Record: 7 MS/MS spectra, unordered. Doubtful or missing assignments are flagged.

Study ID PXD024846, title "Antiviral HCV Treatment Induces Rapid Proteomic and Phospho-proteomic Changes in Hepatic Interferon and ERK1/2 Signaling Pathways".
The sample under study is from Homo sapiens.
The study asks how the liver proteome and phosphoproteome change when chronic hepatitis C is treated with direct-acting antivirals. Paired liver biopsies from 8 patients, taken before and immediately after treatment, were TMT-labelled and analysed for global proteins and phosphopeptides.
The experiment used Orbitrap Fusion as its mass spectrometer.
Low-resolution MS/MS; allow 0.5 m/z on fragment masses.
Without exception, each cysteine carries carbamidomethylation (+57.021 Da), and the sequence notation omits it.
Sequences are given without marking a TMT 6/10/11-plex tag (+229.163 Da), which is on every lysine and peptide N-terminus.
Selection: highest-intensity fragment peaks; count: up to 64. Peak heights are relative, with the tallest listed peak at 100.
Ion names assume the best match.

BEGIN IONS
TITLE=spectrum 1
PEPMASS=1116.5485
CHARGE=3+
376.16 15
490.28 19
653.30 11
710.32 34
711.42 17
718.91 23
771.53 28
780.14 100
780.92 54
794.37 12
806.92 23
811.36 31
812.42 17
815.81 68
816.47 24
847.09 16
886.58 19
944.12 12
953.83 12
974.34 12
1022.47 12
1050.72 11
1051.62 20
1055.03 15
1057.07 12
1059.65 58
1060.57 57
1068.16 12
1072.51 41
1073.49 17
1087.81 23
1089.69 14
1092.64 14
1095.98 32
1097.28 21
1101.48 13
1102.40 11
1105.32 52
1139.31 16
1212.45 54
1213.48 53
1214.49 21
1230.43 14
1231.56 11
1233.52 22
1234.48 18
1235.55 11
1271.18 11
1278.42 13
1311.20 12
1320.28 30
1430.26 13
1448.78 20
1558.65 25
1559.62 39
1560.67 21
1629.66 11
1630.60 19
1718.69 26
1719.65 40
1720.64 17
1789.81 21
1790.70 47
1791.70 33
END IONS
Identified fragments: 376.16 = y1 | 490.28 = y2 | 653.30 = y3 | 710.32 = y4 | 811.36 = y5 | 1233.52 = y8 | 1558.65 = y11 | 780.14 = y11 2+ | 1629.66 = y12 | 815.81 = y12 2+ | 953.83 = y14 2+ | 1059.65 = y16 2+ | 1072.51 = b7 | 1230.43 = b9 | 1718.69 = b13 | 1789.81 = b14 | 944.12 = b15 2+ | 1212.45 = b9-H2O | 886.58 = b14-H2O 2+ | 794.37 = y5-NH3 or b12-H2O 2+ | 711.42 = y4 isotope | 812.42 = y5 isotope | 1073.49 = b7 isotope | 1231.56 = b9 isotope | 1234.48 = y8 isotope
Putative IDs:
  QLAYS[Phospho]TVGTPDYIAPEVFM[Oxidation]QTGYNK 40%
  QLAY[Phospho]STVGTPDYIAPEVFM[Oxidation]QTGYNK 35%
  QLAYST[Phospho]VGTPDYIAPEVFM[Oxidation]QTGYNK 5%
  QLAYSTVGT[Phospho]PDYIAPEVFM[Oxidation]QTGYNK 5%
Source protein: Serine/threonine-protein kinase 38-like (STK38L, Q9Y2H1); Residues: 278-302; Taxon: Homo sapiens; Neutral mass: 3346.624 Da

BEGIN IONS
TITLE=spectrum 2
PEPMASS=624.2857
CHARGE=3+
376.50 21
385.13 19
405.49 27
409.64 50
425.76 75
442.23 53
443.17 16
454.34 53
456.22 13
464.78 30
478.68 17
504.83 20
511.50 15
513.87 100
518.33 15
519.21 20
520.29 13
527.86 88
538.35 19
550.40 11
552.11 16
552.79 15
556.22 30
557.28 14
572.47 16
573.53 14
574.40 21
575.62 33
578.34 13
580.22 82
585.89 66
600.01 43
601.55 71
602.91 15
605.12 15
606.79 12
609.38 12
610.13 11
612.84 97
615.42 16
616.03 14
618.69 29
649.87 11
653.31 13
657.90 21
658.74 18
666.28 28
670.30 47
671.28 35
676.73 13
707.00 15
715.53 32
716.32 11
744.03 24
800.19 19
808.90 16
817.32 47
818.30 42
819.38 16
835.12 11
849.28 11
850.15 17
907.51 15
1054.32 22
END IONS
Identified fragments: 385.13 = y3 | 442.23 = y4 | 556.22 = y5 | 670.30 = y6 | 817.32 = y7 | 409.64 = y7 2+ | 425.76 = b5 2+ | 454.34 = b6 2+ | 1054.32 = b7 | 527.86 = b7 2+ | 601.55 = b8 2+ | 715.53 = b10 2+ | 849.28 = b13 2+ | 478.68 = b7-H3PO4 2+ | 609.38 = b9-H3PO4 2+ | 666.28 = b10-H3PO4 2+ | 443.17 = y4 isotope | 557.28 = y5 isotope
Putative IDs:
  HNSS[Phospho]DGFFNNGPLR 65%
  HNS[Phospho]SDGFFNNGPLR 35%
Source protein: Vasculin-like protein 1 (GPBP1L1, Q9HC44); Residues: 47-60; Taxon: Homo sapiens; Neutral mass: 1869.835 Da

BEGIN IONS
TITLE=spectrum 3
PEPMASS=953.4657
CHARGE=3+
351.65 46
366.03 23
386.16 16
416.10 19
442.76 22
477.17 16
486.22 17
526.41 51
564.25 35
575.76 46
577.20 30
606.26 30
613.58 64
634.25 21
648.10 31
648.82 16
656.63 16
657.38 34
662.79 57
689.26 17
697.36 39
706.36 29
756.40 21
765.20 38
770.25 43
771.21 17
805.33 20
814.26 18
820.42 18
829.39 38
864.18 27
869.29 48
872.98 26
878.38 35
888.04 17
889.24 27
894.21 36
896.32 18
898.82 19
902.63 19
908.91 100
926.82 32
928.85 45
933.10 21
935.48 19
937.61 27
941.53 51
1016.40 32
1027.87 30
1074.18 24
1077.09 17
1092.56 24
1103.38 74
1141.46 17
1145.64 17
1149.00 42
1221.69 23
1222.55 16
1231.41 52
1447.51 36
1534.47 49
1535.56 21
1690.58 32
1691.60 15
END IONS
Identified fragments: 577.20 = y5 | 1016.40 = y8 | 1103.38 = y9 | 1231.41 = y10 | 1447.51 = y12 | 1534.47 = y13 | 1690.58 = y15 | 351.65 = b2 2+ | 662.79 = b8 2+ | 814.26 = b11 2+ | 878.38 = b12 2+ | 1077.09 = b15 2+ | 1141.46 = b16 2+ | 689.26 = y6-NH3 | 386.16 = b3-H3PO4 2+ | 442.76 = b4-H3PO4 2+ | 486.22 = b5-H3PO4 2+ | 564.25 = b7-H3PO4 2+ | 657.38 = b9-H3PO4 2+ | 765.20 = b11-H3PO4 2+ | 805.33 = b11-H2O 2+ | 829.39 = b12-H3PO4 2+ | 872.98 = b13-H3PO4 2+ | 1027.87 = b15-H3PO4 2+ | 1092.56 = b16-H3PO4 2+ | 613.58 = b7 2+ or b8-H3PO4 2+ | 706.36 = b9 2+ or y6 | 869.29 = y7 or b3 | 1535.56 = y13 isotope | 1691.60 = y15 isotope
Putative IDs:
  KDS[Phospho]LSVGVSSEQSFYETETAR 75%
  KDSLS[Phospho]VGVSSEQSFYETETAR 25%
Source protein: Autophagy-related protein 2 homolog B (ATG2B, Q96BY7); Residues: 377-397; Taxon: Homo sapiens; Neutral mass: 2857.375 Da

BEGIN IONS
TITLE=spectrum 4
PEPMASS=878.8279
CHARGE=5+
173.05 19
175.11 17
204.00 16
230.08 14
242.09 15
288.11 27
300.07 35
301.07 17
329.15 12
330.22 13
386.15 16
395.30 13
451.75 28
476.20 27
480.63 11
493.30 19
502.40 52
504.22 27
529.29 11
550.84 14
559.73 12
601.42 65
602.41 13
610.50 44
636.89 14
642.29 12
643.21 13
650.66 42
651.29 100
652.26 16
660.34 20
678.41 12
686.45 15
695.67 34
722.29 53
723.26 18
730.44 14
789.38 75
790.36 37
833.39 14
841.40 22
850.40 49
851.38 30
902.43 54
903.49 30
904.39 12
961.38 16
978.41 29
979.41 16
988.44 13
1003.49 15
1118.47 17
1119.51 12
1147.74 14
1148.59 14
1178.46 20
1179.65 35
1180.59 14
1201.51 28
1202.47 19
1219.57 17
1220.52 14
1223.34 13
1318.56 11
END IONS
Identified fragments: 175.11 = y1 | 288.11 = y2 | 504.22 = y4 | 651.29 = y5 | 722.29 = y6 | 850.40 = y7 | 978.41 = y8 | 1178.46 = y10 | 329.15 = b1 | 476.20 = b2 | 660.34 = b4 | 789.38 = b5 | 902.43 = b6 | 1003.49 = b7 | 502.40 = b7 2+ | 1118.47 = b8 | 1219.57 = b9 | 1318.56 = b10 | 961.38 = y8-NH3 | 1179.65 = y22-H2O 2+ | 642.29 = b4-H2O | 1201.51 = b9-H2O or y34 3+ | 1223.34 = b22-H3PO4 2+ or y23-H3PO4 2+ | 652.26 = y5 isotope | 723.26 = y6 isotope | 790.36 = b5 isotope | 851.38 = y7 isotope | 903.49 = b6 isotope | 979.41 = y8 isotope | 1119.51 = b8 isotope | 1220.52 = b9 isotope
Putative IDs:
  VFPSEITDTVAASTAQS[Phospho]PGM[Oxidation]NLSHSASSLSLQQAFSELR 25%
  VFPSEITDTVAASTAQSPGM[Oxidation]NLSHSASS[Phospho]LSLQQAFSELR 15%
  VFPSEITDTVAASTAQSPGM[Oxidation]NLSHSAS[Phospho]SLSLQQAFSELR 15%
  VFPSEITDTVAASTAQSPGM[Oxidation]NLSHS[Phospho]ASSLSLQQAFSELR 10%
Neutral mass: 4389.103 Da

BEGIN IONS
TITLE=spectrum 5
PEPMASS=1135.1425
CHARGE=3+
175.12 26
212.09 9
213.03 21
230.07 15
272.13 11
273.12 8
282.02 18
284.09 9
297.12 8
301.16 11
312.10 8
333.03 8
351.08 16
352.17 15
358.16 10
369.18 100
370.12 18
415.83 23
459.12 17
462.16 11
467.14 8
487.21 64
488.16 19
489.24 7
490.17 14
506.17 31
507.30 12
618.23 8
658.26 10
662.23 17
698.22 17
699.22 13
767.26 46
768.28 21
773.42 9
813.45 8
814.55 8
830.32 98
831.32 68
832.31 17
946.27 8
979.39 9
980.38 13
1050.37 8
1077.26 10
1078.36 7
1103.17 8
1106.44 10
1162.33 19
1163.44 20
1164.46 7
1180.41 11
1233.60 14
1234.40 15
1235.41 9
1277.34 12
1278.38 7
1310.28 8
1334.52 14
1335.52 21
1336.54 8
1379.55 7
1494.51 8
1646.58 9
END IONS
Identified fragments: 175.12 = y1 | 272.13 = y2 | 369.18 = y3 | 506.17 = y4 | 662.23 = y6 | 830.32 = y8 | 415.83 = y8 2+ | 1162.33 = y11 | 1233.60 = y12 | 1334.52 = y13 | 301.16 = b1 | 358.16 = b2 | 487.21 = b3 | 698.22 = b5 | 1077.26 = b8 | 1277.34 = b10 | 351.08 = y3-H2O | 813.45 = y8-NH3 | 767.26 = b6-H3PO4 | 979.39 = b8-H3PO4 | 490.17 = b8-H3PO4 2+ | 1050.37 = b9-H3PO4 | 1379.55 = b12-H3PO4 | 459.12 = a3 | 370.12 = y3 isotope | 507.30 = y4 isotope | 768.28 = b6-H3PO4 isotope | 1078.36 = b8 isotope
Putative IDs:
  AGEPNS[Phospho]PDAEEANS[Phospho]PDVTAGCDPAGVHPPR 95%
Elemental formula: C131[13C]4H210N39[15N]O57P2S; Theoretical neutral mass: 3402.4064 Da; Precursor error: -0.2 ppm; Source protein: RNA cytosine C(5)-methyltransferase NSUN2 (NSUN2, Q08J23); Residues: 738-767; Taxon: Homo sapiens; Neutral mass: 3402.406 Da

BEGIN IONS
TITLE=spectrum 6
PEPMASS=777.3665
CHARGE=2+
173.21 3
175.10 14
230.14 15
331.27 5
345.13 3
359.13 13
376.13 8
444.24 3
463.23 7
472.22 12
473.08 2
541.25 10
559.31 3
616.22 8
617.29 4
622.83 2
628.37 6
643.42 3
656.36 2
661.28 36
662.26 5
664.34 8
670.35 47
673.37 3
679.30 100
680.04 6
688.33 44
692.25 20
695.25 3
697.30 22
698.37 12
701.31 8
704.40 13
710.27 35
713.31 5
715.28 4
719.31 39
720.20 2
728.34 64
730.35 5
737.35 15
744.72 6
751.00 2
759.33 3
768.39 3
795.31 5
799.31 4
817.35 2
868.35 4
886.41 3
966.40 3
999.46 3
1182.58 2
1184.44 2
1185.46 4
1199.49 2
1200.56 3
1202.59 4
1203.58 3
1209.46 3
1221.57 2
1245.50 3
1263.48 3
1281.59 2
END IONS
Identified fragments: 376.13 = y1 | 463.23 = y2 | 661.28 = y4 | 359.13 = b1 | 472.22 = b2 | 559.31 = b3 | 643.42 = y4-H2O | 730.35 = y5-H3PO4 | 541.25 = b3-H2O | 628.37 = b4-H3PO4 | 795.31 = b5-H3PO4 | 444.24 = a2 | 728.34 = precursor-H3PO4 2+ | 768.39 = precursor-H2O 2+ | 473.08 = b2 isotope | 662.26 = y4 isotope
Putative IDs:
  EISS[Phospho]S[Phospho]PTSK 75%
  EIS[Phospho]SS[Phospho]PTSK 20%
Source protein: Serine/arginine repetitive matrix protein 2 (SRRM2, Q9UQ35); Residues: 452-460; Taxon: Homo sapiens; Neutral mass: 1552.718 Da

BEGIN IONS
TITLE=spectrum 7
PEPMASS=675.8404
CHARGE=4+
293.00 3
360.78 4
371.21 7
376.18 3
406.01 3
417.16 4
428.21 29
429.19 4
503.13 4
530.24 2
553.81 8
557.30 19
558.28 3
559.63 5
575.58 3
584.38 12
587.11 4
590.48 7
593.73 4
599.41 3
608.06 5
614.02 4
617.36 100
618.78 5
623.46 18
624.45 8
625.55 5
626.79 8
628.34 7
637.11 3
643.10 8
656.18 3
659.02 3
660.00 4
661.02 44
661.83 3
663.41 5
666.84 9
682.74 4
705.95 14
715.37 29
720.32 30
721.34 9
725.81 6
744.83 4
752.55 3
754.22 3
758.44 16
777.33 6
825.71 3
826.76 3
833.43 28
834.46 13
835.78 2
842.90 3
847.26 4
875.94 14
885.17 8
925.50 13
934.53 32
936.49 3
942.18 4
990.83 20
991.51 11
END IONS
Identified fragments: no assignments
Putative IDs: none found
Neutral mass: 2699.332 Da